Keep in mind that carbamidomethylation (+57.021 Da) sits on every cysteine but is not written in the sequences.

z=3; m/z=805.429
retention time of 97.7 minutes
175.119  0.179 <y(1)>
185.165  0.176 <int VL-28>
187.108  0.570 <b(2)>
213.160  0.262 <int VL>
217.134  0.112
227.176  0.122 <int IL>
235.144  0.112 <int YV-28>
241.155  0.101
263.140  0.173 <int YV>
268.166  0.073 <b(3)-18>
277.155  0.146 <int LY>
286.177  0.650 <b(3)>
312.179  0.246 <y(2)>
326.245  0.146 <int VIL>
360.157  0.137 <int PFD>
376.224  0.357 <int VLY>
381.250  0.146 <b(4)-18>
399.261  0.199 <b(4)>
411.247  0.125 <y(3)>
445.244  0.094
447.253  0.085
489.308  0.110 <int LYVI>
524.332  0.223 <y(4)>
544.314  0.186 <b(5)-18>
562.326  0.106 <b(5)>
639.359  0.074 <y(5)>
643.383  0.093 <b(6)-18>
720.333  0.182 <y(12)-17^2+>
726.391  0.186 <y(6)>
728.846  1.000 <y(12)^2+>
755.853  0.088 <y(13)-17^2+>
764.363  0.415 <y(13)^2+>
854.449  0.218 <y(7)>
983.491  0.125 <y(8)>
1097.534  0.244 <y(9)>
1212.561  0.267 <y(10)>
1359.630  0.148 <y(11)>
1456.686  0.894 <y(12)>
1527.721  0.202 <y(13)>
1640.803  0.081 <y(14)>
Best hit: SVVLYVILAPFDNEQSDLVHR
Certainty: 99%
Mods: none | Elemental formula: C110H172N28O33 | Theoretical neutral mass: 2413.2642 Da | Explained intensity: 96% | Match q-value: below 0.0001 | From protein: 26S proteasome non-ATPase regulatory subunit 12 (PSMD12, O00232) | Position in protein: 269-289 | Species: Homo sapiens | Neutral mass: 2413.265 Da

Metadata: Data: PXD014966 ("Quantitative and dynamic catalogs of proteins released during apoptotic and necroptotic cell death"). The biological material was derived from Homo sapiens. Sample details: time: 3 h; method: label-free. The digestion used trypsin. Peptide fragmentation: HCD.